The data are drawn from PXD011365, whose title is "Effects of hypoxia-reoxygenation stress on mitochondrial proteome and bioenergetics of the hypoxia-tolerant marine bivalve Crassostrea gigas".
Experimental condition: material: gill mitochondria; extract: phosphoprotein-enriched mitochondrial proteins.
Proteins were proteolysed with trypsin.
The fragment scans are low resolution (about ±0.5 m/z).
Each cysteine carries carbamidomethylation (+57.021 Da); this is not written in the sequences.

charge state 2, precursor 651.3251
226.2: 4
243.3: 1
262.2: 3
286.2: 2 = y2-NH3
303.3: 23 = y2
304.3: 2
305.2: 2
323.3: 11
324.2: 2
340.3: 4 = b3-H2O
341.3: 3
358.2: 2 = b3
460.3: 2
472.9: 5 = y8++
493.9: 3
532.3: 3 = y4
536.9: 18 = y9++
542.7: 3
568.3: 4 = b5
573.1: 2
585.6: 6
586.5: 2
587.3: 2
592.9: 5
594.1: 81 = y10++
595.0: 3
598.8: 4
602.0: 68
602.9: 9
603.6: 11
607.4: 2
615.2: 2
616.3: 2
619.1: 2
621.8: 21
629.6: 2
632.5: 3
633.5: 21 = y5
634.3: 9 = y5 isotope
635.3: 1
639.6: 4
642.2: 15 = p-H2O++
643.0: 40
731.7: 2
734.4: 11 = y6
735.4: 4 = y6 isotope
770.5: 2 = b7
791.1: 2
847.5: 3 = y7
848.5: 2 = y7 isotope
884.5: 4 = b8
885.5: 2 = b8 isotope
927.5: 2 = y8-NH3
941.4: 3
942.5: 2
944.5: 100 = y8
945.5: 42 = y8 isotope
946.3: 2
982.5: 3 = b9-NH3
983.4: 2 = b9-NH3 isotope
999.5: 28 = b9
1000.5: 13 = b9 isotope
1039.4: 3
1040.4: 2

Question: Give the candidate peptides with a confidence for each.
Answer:
#1 DNKPITTNDQR [99%]

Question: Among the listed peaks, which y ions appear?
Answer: y2, y4, y5, y6, y7, y8, y9 and y10.

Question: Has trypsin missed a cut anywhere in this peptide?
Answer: It has none.

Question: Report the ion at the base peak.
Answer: The peak at m/z 944.5 belongs to y8, i.e. the last 8 residues (PITTNDQR), charge 1+.